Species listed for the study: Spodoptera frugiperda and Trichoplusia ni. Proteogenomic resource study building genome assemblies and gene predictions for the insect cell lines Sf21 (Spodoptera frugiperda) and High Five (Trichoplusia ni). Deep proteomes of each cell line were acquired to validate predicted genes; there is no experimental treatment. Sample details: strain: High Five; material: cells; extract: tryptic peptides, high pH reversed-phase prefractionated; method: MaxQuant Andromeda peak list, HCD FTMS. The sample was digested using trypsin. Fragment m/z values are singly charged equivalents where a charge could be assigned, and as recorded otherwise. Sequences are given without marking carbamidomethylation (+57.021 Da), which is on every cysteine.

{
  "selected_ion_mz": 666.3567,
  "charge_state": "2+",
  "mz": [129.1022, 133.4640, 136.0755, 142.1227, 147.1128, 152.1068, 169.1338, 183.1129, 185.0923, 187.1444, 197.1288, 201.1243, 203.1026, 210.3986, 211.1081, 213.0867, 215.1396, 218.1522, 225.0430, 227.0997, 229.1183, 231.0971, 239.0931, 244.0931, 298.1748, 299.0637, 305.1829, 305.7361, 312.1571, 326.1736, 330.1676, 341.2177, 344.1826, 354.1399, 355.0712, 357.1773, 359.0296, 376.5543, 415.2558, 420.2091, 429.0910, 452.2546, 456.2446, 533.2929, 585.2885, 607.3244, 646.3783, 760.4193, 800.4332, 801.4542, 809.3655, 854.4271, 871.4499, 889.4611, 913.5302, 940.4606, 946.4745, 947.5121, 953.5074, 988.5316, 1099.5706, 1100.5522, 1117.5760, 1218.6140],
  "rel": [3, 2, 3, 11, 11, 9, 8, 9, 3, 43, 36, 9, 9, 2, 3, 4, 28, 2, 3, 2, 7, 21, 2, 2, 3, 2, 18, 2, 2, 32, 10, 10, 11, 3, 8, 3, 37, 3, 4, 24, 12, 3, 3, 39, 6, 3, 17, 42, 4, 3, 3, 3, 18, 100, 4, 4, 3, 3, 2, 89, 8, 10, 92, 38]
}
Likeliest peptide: LTEVENILDSAK
Confidence: firm, 99%
PTMs: none
Calculated mass: 1330.6980 Da
Precursor mass error: +0.6 ppm
Intensity explained: 82%
Bond coverage: 11 of 11
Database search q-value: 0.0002
Protein: Laminin subunit beta-2 (LOC113508286, A0A7E5X3R8)
Protein's organism: Trichoplusia ni
Precursor neutral mass: 1330.699 Da
Residues the ladder does not order: none
Identified fragments:
129.1022,y1-H2O
147.1128,y1
187.1444,a2
197.1288,b2-H2O
201.1243,y2-NH3
203.1026,TE-CO internal
211.1081,EV-H2O internal
213.0867,TE-H2O internal
215.1396,b2
218.1522,y2
229.1183,EV internal
231.0971,TE internal
244.0931,EN internal
305.1829,y3
312.1571,TEV-H2O internal
326.1736,b3-H2O
330.1676,TEV internal
341.2177,NIL internal
344.1826,b3
357.1773,ENI internal
420.2091,y4
456.2446,VENI internal
533.2929,y5
646.3783,y6
760.4193,y7
871.4499,y8-H2O
889.4611,y8
988.5316,y9
1099.5706,y10-H2O
1100.5522,y10-NH3
1117.5760,y10
1218.6140,y11